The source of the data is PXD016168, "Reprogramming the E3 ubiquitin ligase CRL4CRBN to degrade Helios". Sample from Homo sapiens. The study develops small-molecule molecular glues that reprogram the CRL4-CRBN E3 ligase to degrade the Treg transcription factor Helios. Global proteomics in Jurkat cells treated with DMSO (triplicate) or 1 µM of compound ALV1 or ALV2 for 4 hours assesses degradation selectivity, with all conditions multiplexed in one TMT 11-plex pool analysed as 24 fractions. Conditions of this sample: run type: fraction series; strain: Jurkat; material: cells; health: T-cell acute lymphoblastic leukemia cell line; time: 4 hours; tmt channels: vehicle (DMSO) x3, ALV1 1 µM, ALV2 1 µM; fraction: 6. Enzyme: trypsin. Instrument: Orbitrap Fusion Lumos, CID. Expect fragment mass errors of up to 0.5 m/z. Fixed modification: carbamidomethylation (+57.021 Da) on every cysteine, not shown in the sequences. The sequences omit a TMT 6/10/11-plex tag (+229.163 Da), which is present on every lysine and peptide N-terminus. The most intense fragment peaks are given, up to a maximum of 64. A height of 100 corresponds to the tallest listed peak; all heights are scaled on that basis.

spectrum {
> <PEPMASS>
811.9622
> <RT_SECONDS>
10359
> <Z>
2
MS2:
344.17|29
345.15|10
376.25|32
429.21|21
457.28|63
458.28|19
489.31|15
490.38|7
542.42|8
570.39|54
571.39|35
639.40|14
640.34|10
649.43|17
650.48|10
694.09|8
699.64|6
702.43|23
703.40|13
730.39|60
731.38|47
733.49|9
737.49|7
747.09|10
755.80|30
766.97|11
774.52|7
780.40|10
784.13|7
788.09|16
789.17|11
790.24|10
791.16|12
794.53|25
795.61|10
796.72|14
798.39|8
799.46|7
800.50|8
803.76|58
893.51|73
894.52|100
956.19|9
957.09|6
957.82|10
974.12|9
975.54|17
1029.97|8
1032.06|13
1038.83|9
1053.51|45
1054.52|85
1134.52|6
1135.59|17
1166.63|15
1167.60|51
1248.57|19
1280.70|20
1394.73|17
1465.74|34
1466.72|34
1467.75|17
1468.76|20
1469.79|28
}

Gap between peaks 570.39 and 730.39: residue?
The residue matching the gap of 160.00 is cysteine (C) with carbamidomethylation, residue mass 160.03.

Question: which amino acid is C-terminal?
Lysine, i.e. K.

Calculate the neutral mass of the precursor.
1621.910 Da. Working: subtract the proton mass 1.00728 from the m/z, then multiply by 2.

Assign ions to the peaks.
344.17: b1; 376.25: y1; 429.21: a2; 457.28: b2; 458.28: b2 isotope; 489.31: y2; 542.42: a3; 570.39: b3; 649.43: y3; 702.43: a4; 730.39: b4; 803.76: prec-17^2; 893.51: y5; 1053.51: y6; 1134.52: b7; 1166.63: y7

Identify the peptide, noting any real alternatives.
1) NLLCPFCLK (99%)

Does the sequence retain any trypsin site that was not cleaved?
No.

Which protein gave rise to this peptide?
Zinc finger protein 280B (ZNF280B, Q86YH2), residues 431 to 439; number of other genes with the same peptide: 2.

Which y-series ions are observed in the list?
y1, y2, y3, y5, y6 and y7.